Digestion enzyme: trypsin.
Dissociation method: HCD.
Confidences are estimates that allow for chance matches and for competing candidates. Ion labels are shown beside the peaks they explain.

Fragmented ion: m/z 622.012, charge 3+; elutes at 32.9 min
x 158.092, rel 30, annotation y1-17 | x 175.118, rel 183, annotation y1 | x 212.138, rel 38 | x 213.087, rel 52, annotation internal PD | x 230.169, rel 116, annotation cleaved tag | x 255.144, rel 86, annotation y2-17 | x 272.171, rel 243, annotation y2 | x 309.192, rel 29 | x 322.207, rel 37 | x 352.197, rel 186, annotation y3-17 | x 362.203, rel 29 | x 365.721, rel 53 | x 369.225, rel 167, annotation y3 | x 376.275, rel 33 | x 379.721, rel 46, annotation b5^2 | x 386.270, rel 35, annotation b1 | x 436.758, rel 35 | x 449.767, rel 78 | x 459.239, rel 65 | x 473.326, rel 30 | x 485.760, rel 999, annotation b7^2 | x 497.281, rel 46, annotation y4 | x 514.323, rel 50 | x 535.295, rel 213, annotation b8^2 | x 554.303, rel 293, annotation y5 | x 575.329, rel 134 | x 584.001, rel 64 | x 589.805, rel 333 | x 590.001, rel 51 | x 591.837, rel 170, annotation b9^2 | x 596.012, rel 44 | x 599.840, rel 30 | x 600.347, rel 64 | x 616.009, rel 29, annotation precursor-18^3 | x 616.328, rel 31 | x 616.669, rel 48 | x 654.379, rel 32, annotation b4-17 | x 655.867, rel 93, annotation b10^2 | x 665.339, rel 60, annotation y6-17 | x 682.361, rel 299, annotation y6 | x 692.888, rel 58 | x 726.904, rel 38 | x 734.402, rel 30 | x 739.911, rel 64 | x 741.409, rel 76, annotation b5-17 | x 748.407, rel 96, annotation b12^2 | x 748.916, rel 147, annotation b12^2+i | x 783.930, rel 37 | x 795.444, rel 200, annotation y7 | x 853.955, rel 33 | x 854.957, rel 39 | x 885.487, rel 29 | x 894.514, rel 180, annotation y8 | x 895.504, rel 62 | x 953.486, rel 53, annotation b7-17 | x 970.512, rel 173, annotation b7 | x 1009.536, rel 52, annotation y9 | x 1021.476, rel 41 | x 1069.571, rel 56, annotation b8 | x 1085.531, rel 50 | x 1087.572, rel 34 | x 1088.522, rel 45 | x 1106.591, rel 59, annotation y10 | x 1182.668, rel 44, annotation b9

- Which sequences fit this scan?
  (tmt)-RPSTSPDVLQGQPPR [almost certain]

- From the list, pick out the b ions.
  b1, b5, b7, b8, b9, b10 and b12.

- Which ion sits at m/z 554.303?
  The peak at m/z 554.303 belongs to y5, i.e. the last 5 residues (GQPPR), charge 1+.

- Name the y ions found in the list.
  y1, y2, y3, y4, y5, y6, y7, y8, y9 and y10.

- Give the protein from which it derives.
  Ubiquitin-conjugating enzyme E2 J1 (Ube2j1, Q9JJZ4, Mus musculus), residues 264 to 278.